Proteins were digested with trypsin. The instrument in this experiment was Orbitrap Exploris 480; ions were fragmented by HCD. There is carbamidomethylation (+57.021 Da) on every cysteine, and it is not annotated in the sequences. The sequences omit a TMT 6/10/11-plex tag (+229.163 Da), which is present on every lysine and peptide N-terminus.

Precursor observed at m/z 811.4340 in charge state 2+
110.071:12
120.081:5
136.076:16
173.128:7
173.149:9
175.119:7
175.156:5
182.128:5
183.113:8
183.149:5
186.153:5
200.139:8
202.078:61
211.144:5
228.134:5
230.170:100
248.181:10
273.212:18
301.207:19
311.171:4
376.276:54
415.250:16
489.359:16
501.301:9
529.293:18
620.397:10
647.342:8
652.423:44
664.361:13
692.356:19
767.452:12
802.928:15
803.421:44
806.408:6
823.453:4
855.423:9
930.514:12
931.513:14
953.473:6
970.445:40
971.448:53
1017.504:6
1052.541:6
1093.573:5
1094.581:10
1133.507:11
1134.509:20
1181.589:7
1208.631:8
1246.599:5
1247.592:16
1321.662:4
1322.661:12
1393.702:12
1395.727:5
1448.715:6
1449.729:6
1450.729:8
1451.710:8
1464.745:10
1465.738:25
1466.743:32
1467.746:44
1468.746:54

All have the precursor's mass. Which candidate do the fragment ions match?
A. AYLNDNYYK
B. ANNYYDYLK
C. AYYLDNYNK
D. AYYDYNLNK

B = ANNYYDYLK.

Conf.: 99%
Ion assignments: 136.076 = immonium Y, 230.170 = intact tag, 273.212 = a1, 301.207 = b1, 376.276 = y1, 415.250 = b2, 489.359 = y2, 501.301 = a3, 529.293 = b3, 652.423 = y3, 664.361 = a4, 692.356 = b4, 767.452 = y4, 802.928 = parent-NH3++, 855.423 = b5, 930.514 = y5, 931.513 = y5 isotope, 970.445 = b6, 1093.573 = y6, 1133.507 = b7, 1246.599 = b8, 1321.662 = y8